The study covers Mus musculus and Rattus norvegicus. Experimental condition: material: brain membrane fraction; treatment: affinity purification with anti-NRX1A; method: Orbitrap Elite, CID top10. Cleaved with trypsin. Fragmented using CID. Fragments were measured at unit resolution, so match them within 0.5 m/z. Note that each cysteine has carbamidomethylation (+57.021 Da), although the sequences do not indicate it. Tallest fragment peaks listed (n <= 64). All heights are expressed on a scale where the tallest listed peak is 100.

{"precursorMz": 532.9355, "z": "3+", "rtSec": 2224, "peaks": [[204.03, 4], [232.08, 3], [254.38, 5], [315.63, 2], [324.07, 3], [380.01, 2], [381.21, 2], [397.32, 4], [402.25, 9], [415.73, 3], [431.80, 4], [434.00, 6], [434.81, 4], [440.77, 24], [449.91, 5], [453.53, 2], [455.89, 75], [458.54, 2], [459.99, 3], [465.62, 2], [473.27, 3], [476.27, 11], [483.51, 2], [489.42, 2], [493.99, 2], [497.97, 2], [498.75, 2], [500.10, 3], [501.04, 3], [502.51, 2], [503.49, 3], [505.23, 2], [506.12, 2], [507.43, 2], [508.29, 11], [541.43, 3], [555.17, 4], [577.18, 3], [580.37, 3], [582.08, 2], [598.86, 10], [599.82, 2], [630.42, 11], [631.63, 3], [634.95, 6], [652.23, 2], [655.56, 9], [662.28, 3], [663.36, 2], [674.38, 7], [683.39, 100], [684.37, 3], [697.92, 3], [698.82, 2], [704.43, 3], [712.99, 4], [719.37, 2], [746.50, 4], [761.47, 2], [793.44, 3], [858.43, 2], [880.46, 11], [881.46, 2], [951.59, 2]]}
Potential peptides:
- CAPPEPPSGPVPHVR (prob. 99%)
PTMs: only the fixed ones; Chemical formula: C70H109N21O20S; Calculated mass: 1595.7878 Da; Backbone bonds with an ion: 7 of 14; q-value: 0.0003
Interpreted peaks:
- 204.03: a2
- 232.08: b2
- 455.89: y13+++
- 473.27: y9++
- 508.29: y4
- 555.17: b5
- 634.95: y12++
- 662.28: b13++
- 683.39: y13++
- 704.43: y6